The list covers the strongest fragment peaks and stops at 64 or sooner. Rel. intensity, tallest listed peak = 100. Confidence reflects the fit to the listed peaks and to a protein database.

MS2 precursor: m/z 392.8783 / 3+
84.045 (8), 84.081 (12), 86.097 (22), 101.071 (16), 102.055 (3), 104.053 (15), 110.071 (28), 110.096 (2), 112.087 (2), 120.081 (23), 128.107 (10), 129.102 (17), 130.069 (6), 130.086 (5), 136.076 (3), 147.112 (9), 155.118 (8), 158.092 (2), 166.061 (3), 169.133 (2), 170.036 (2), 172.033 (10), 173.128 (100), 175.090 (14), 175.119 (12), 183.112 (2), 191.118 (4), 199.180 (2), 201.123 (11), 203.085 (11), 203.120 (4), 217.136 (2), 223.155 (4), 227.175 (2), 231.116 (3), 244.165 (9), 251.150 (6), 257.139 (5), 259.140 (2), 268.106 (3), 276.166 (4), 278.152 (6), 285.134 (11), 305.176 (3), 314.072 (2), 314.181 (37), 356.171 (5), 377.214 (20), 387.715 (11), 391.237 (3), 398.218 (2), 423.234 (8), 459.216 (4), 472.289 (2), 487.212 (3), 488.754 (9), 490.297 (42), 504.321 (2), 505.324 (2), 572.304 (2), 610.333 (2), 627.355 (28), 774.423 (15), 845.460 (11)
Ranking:
- TVMAFHLTTR, 0.99
Modified residues: none | Elemental formula: C52H85N15O14S | Bond coverage: 8 of 9 | Observed mass: 1175.613 Da | Termini: one end was not made by the enzyme
Assigned peaks: 86.10 [imm. L/I], 104.05 [imm. M], 110.07 [imm. H], 112.09 [imm. R-17], 120.08 [imm. F], 158.09 [y1-17], 173.13 [a2], 175.09 [int. MA-28], 175.12 [y1], 183.11 [b2-18], 201.12 [b2], 203.09 [int. MA], 203.12 [int. VM-28], 223.16 [int. HL-28], 231.12 [int. VM], 251.15 [int. HL], 257.14 [int. FH-28], 259.14 [y2-17], 276.17 [y2], 285.13 [int. FH], 305.18 [y5-18^2], 314.18 [y5^2], 356.17 [int. AFH], 377.21 [y3], 387.72 [y6^2], 398.22 [int. FHL], 423.23 [y7^2], 472.29 [y4-18], 487.21 [int. MAFH], 488.75 [y8^2], 490.30 [y4], 610.33 [y5-17], 627.36 [y5], 774.42 [y6], 845.46 [y7]

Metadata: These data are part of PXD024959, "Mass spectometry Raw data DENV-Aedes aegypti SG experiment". Organisms in this study: Aedes aegypti and Dengue virus. The proteins were cleaved with trypsin.